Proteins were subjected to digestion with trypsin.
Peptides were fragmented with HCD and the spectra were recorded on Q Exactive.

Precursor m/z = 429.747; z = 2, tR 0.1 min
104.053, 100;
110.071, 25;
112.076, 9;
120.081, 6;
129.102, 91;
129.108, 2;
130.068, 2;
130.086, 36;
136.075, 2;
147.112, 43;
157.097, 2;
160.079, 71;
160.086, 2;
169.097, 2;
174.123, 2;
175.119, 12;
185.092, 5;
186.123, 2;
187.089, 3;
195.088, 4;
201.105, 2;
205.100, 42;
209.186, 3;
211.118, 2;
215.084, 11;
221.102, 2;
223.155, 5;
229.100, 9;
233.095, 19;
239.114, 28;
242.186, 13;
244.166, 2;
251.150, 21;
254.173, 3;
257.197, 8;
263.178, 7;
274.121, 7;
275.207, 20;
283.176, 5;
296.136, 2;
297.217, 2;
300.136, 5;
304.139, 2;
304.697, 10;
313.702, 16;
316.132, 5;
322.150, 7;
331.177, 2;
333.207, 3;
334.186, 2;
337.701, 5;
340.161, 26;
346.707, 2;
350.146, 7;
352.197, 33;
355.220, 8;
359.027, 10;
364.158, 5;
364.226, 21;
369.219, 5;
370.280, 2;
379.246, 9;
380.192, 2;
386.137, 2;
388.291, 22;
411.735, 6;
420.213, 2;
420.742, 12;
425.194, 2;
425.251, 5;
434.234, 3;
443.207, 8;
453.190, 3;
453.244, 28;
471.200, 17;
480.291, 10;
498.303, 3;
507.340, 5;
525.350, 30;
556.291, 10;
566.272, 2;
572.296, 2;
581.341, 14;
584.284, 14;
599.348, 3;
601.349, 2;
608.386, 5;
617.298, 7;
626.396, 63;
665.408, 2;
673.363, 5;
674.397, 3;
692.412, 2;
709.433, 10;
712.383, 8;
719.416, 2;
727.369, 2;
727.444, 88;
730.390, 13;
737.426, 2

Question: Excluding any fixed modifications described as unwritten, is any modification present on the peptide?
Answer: No, none.

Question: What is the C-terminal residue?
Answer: Lysine, K.

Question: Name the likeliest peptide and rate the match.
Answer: {"MTTHLKK": "99%"}

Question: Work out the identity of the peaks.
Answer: 104.05 [immonium M]; 110.07 [immonium H]; 129.10 [y1-H2O]; 130.09 [y1-NH3]; 147.11 [y1]; 205.10 [a2]; 211.12 [internal-TH-CO]; 215.08 [b2-H2O]; 221.10 [internal-TH-H2O]; 223.16 [internal-HL-CO]; 233.10 [b2]; 239.11 [internal-TH]; 242.19 [internal-LK]; 251.15 [internal-HL]; 257.20 [y2-H2O]; 263.18 [y4²⁺]; 275.21 [y2]; 304.70 [y5-H2O²⁺]; 313.70 [y5²⁺]; 316.13 [b3-H2O]; 322.15 [internal-TTH-H2O]; 334.19 [internal-THL-H2O]; 340.16 [internal-TTH]; 352.20 [internal-THL]; 355.22 [y6-H2O²⁺]; 364.23 [y6²⁺]; 370.28 [y3-H2O]; 379.25 [internal-HLK]; 388.29 [y3]; 420.74 [parent-H2O²⁺]; 443.21 [a4]; 453.19 [b4-H2O]; 453.24 [internal-TTHL]; 471.20 [b4]; 480.29 [internal-THLK]; 507.34 [y4-H2O]; 525.35 [y4]; 556.29 [a5]; 566.27 [b5-H2O]; 584.28 [b5]; 608.39 [y5-H2O]; 626.40 [y5]; 709.43 [y6-H2O]; 712.38 [b6]; 727.44 [y6]

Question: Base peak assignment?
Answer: The ion observed at m/z 104.053 is immonium M. It represents the immonium ion of methionine.